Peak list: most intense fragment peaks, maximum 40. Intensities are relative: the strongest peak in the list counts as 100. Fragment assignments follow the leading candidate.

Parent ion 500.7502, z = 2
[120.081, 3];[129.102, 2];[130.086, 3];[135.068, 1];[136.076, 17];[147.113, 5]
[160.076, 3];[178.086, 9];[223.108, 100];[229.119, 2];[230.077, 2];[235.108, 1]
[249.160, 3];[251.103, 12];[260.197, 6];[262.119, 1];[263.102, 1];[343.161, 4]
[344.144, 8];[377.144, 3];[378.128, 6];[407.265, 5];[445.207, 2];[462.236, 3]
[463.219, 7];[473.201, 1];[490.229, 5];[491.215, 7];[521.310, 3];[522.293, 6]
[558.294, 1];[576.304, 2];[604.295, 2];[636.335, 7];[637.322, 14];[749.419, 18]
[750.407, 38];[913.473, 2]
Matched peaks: y1 = 147.113; y2 = 260.197; y3 = 407.265; y4 = 522.293; y5 = 637.322; y6 = 750.407; y7 = 913.473; b2 = 251.103; y1-18 = 129.102; y1-17 = 130.086; a2 = 223.108; int LD = 229.119; int N[Deamidated]F-28 = 235.108; int N[Deamidated]F = 263.102; int LDN[Deamidated] = 344.144; int DN[Deamidated]F = 378.128; int LDN[Deamidated]F = 491.215; Imm-F = 120.081; Imm-Y = 136.076
Peptide: SYLDN[Deamidated]FIK
Posterior probability: 99%
Lower-ranked matches: none in contention
Precursor error: -5.5 ppm; Cleavages seen: 7 of 7; Protein: Serine/threonine-protein kinase PAK 4 (PAK4, O96013); Measured neutral mass: 999.486 Da; Order not shown by the fragments: none

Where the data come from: Species of origin: Homo sapiens. Enzyme used for proteolysis: trypsin. Dissociation method: HCD.